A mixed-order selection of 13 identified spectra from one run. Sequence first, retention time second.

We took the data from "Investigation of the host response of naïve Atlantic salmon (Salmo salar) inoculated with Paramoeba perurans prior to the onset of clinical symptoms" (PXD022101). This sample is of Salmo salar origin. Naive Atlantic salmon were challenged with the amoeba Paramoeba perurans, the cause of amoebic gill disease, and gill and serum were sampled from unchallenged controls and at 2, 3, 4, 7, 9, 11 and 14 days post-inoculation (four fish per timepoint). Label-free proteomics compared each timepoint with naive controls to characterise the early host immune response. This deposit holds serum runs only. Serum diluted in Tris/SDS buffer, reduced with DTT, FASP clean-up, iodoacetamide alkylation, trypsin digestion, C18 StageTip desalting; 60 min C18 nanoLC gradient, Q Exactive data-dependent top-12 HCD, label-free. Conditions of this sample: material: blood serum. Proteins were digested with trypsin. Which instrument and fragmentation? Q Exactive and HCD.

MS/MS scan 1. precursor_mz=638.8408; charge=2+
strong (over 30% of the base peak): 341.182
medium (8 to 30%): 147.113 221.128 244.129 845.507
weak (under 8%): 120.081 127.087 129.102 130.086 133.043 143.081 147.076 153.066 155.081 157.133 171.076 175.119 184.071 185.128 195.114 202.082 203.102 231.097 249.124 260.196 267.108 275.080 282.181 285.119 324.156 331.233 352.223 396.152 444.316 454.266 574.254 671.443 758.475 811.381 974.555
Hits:
1. GGSTESSGGLLAIK (99%)
What each peak is: {"147.113": "y1", "260.196": "y2", "331.233": "y3", "444.316": "y4", "671.443": "y7", "758.475": "y8", "845.507": "y9", "974.555": "y10", "202.082": "b3", "129.102": "y1-H2O", "130.086": "y1-NH3", "184.071": "b3-H2O", "285.119": "b4-H2O"}
RT (min): 26.6

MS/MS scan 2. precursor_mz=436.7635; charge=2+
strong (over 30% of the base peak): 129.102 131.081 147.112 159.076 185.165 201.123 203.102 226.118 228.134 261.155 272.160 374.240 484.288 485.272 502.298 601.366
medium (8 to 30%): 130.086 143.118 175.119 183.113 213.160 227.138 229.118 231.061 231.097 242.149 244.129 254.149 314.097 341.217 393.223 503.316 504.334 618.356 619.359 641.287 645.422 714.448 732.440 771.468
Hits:
1. TGLVQLNK (99%)
What each peak is: {"147.112": "y1", "261.155": "y2", "374.240": "y3", "502.298": "y4", "601.366": "y5", "714.448": "y6", "771.468": "y7", "159.076": "b2", "272.160": "b3", "129.102": "y1-H2O", "130.086": "y1-NH3", "244.129": "y2-NH3", "484.288": "y4-H2O", "485.272": "y4-NH3", "254.149": "b3-H2O", "131.081": "a2", "185.165": "LV-CO internal", "213.160": "LV internal", "228.134": "VQ internal", "242.149": "QL internal", "341.217": "LVQ internal"}
RT (min): 18.8

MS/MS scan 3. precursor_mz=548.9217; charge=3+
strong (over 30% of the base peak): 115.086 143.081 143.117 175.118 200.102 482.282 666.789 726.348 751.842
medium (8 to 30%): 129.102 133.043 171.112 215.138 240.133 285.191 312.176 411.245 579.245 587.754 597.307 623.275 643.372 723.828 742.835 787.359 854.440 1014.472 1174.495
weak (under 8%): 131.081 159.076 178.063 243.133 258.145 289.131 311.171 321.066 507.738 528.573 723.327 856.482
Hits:
1. AAGLSAC[+57.0215]C[+57.0215]KEDAVHR (99%)
What each peak is: {"175.118": "y1", "312.176": "y2", "411.245": "y3", "482.282": "y4", "597.307": "y5", "726.348": "y6", "854.440": "y7", "1014.472": "y8", "507.738": "y8^2", "1174.495": "y9", "587.754": "y9^2", "623.275": "y10^2", "666.789": "y11^2", "723.327": "y12^2", "751.842": "y13^2", "787.359": "y14^2", "143.081": "b2", "200.102": "b3", "579.245": "y9-NH3^2", "742.835": "y13-H2O^2", "115.086": "a2", "131.081": "SA-CO internal", "143.117": "GL-CO internal", "159.076": "SA internal", "171.112": "GL internal", "240.133": "KE-H2O internal", "258.145": "KE internal", "289.131": "C[+57.0215]K internal", "321.066": "C[+57.0215]C[+57.0215] internal", "133.043": "immonium C(cam)", "723.828": "y12^2 13C"}
RT (min): 11.5

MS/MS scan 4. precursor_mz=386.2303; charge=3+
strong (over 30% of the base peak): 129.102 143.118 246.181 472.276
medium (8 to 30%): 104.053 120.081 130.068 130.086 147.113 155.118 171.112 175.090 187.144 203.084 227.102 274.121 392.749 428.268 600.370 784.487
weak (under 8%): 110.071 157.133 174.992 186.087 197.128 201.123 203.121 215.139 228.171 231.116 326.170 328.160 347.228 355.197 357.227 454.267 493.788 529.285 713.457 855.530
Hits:
1. AVMAAIKPEVK (99%)
What each peak is: {"147.113": "y1", "246.181": "y2", "472.276": "y4", "600.370": "y5", "713.457": "y6", "357.227": "y6^2", "784.487": "y7", "392.749": "y7^2", "855.530": "y8", "428.268": "y8^2", "493.788": "y9^2", "171.112": "b2", "129.102": "y1-H2O", "130.086": "y1-NH3", "228.171": "y2-H2O", "454.267": "y4-H2O", "143.118": "a2", "175.090": "MA-CO internal", "203.084": "MA internal", "203.121": "VM-CO internal", "227.102": "PE internal", "231.116": "VM internal", "274.121": "MAA internal", "326.170": "PEV internal", "355.197": "KPE internal", "104.053": "immonium M"}
RT (min): 26.0

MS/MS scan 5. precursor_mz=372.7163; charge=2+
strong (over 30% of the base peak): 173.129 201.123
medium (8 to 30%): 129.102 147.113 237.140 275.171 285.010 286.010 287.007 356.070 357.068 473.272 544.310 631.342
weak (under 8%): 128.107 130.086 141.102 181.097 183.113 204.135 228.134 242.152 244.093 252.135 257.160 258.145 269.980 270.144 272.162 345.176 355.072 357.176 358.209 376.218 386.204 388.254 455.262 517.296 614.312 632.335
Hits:
1. SLAPTAGK (99%)
What each peak is: {"147.113": "y1", "204.135": "y2", "275.171": "y3", "376.218": "y4", "473.272": "y5", "237.140": "y5^2", "544.310": "y6", "201.123": "b2", "272.162": "b3", "129.102": "y1-H2O", "130.086": "y1-NH3", "257.160": "y3-H2O", "258.145": "y3-NH3", "358.209": "y4-H2O", "455.262": "y5-H2O", "228.134": "y5-H2O^2", "183.113": "b2-H2O", "173.129": "a2", "252.135": "APT-H2O internal", "270.144": "APT internal"}
RT (min): 4.5

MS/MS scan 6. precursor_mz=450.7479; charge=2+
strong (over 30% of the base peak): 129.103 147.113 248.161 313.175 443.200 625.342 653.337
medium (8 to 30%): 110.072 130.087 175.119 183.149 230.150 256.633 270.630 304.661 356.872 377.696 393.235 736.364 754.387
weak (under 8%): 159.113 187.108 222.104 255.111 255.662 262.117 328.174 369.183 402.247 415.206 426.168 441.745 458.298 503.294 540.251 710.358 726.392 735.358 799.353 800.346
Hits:
1. DRGNPITK (99%)
What each peak is: {"147.113": "y1", "248.161": "y2", "458.298": "y4", "393.235": "y7^2", "443.200": "b4", "222.104": "b4^2", "540.251": "b5", "270.630": "b5^2", "653.337": "b6", "754.387": "b7", "377.696": "b7^2", "129.103": "y1-H2O", "130.087": "y1-NH3", "230.150": "y2-H2O", "255.111": "b2-NH3", "262.117": "b5-NH3^2", "369.183": "b7-NH3^2", "415.206": "a4", "625.342": "a6", "726.392": "a7", "441.745": "parent-H2O^2", "328.174": "RGN internal"}
RT (min): 0.3

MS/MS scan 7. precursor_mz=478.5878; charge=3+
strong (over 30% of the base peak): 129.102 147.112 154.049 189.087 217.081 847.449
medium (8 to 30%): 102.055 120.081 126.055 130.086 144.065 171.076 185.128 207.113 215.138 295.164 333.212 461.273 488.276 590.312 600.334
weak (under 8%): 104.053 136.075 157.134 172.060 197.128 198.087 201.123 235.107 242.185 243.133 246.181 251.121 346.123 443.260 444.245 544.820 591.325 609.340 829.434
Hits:
1. SEELKGSLEQSVK (99%)
What each peak is: {"147.112": "y1", "246.181": "y2", "333.212": "y3", "461.273": "y4", "590.312": "y5", "847.449": "y8", "488.276": "y9^2", "544.820": "y10^2", "609.340": "y11^2", "217.081": "b2", "346.123": "b3", "129.102": "y1-H2O", "130.086": "y1-NH3", "443.260": "y4-H2O", "444.245": "y4-NH3", "829.434": "y8-H2O", "600.334": "y11-H2O^2", "189.087": "a2", "201.123": "SL internal", "215.138": "EL-CO internal", "242.185": "LK internal", "243.133": "EL internal", "102.055": "immonium E"}
RT (min): 25.2

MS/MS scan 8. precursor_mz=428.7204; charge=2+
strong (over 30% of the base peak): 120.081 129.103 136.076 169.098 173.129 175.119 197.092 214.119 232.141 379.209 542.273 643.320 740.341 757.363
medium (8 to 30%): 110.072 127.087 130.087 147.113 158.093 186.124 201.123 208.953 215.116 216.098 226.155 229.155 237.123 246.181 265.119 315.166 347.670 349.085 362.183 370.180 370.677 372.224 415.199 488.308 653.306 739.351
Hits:
1. VNTYFGR (99%)
What each peak is: {"175.119": "y1", "232.141": "y2", "379.209": "y3", "542.273": "y4", "643.320": "y5", "757.363": "y6", "214.119": "b2", "315.166": "b3", "158.093": "y1-NH3", "215.116": "y2-NH3", "362.183": "y3-NH3", "739.351": "y6-H2O", "740.341": "y6-NH3", "370.180": "y6-H2O^2", "197.092": "b2-NH3", "186.124": "a2", "216.098": "NT internal", "237.123": "TY-CO internal", "265.119": "TY internal", "120.081": "immonium F", "136.076": "immonium Y"}
RT (min): 17.3

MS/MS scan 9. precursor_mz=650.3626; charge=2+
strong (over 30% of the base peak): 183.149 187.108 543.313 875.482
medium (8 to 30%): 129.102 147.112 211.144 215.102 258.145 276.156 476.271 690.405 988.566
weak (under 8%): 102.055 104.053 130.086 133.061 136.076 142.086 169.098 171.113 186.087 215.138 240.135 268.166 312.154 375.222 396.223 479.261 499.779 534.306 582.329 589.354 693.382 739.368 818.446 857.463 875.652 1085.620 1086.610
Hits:
1. DVPIGQTITVEK (99%)
What each peak is: {"147.112": "y1", "276.156": "y2", "375.222": "y3", "476.271": "y4", "589.354": "y5", "690.405": "y6", "875.482": "y8", "988.566": "y9", "1085.620": "y10", "543.313": "y10^2", "215.102": "b2", "312.154": "b3", "129.102": "y1-H2O", "130.086": "y1-NH3", "258.145": "y2-H2O", "857.463": "y8-H2O", "534.306": "y10-H2O^2", "187.108": "a2", "171.113": "IG internal", "183.149": "PI-CO internal", "186.087": "GQ internal", "211.144": "PI internal", "215.138": "TI internal", "268.166": "PIG internal", "396.223": "PIGQ internal", "102.055": "immonium E"}
RT (min): 46.7

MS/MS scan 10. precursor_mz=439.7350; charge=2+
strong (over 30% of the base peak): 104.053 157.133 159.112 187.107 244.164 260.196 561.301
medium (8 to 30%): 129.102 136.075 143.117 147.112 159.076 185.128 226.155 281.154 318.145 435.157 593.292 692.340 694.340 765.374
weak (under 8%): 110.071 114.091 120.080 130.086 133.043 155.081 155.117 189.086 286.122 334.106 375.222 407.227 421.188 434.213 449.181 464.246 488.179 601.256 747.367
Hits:
1. LATSMDIK (99%)
What each peak is: {"147.112": "y1", "260.196": "y2", "375.222": "y3", "593.292": "y5", "694.340": "y6", "765.374": "y7", "185.128": "b2", "129.102": "y1-H2O", "130.086": "y1-NH3", "747.367": "y7-H2O", "601.256": "b6-H2O", "157.133": "a2", "334.106": "SMD internal", "104.053": "immonium M"}
Apparently also in the isolation window: SVMPGYPK/2 at m/z 439.72, with b2 187.107, y2 244.164, b3 318.145, y3 407.227, y4 464.246, y5 561.301, y6 692.340
RT (min): 18.3

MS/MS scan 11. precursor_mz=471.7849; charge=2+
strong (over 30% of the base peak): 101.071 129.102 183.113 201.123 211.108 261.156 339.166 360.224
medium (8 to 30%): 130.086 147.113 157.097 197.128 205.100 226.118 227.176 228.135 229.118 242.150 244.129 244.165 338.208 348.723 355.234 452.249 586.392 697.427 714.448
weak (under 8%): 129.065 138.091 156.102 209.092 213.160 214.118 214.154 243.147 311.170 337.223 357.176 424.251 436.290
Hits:
1. EVQLLVNK (99%)
What each peak is: {"147.113": "y1", "261.156": "y2", "360.224": "y3", "586.392": "y5", "714.448": "y6", "229.118": "b2", "357.176": "b3", "129.102": "y1-H2O", "130.086": "y1-NH3", "243.147": "y2-H2O", "244.129": "y2-NH3", "697.427": "y6-NH3", "211.108": "b2-H2O", "339.166": "b3-H2O", "452.249": "b4-H2O", "201.123": "a2", "213.160": "LV internal", "214.118": "VN internal", "214.154": "QL-CO internal", "227.176": "LL internal", "228.135": "VQ internal", "242.150": "QL internal", "355.234": "QLL internal", "101.071": "immonium Q"}
RT (min): 23.3

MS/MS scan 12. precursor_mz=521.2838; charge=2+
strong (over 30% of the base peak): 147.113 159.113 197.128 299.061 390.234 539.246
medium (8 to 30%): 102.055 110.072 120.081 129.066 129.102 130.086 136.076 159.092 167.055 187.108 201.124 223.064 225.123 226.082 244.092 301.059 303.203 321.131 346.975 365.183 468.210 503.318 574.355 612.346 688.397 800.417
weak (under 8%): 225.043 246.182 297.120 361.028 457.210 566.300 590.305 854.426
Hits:
1. [-17.0265]-QIENAISGVK (99%)
What each peak is: {"147.113": "y1", "246.182": "y2", "303.203": "y3", "390.234": "y4", "503.318": "y5", "574.355": "y6", "688.397": "y7", "225.123": "b2", "468.210": "b4", "539.246": "b5", "129.102": "y1-H2O", "130.086": "y1-NH3", "800.417": "y8-NH3", "197.128": "a2", "201.124": "IS internal", "226.082": "EN-H2O internal", "244.092": "EN internal", "102.055": "immonium E"}
RT (min): 31.4

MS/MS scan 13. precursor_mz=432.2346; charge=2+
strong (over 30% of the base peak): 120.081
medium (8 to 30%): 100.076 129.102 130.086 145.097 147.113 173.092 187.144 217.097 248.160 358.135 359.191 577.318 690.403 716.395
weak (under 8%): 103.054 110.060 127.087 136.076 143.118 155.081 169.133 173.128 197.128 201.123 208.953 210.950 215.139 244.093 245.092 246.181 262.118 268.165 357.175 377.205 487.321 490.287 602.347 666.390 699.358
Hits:
1. FNDQIVK (99%)
What each peak is: {"147.113": "y1", "246.181": "y2", "487.321": "y4", "602.347": "y5", "716.395": "y6", "262.118": "b2", "129.102": "y1-H2O", "130.086": "y1-NH3", "245.092": "b2-NH3", "244.093": "DQ internal", "357.175": "DQI internal", "358.135": "NDQ internal", "120.081": "immonium F"}
Apparently also in the isolation window: ATLSIETK/2 at m/z 431.75, with b2 173.092, y2 248.160, y3 377.205, y4 490.287, y5 577.318, y6 690.403
RT (min): 45.1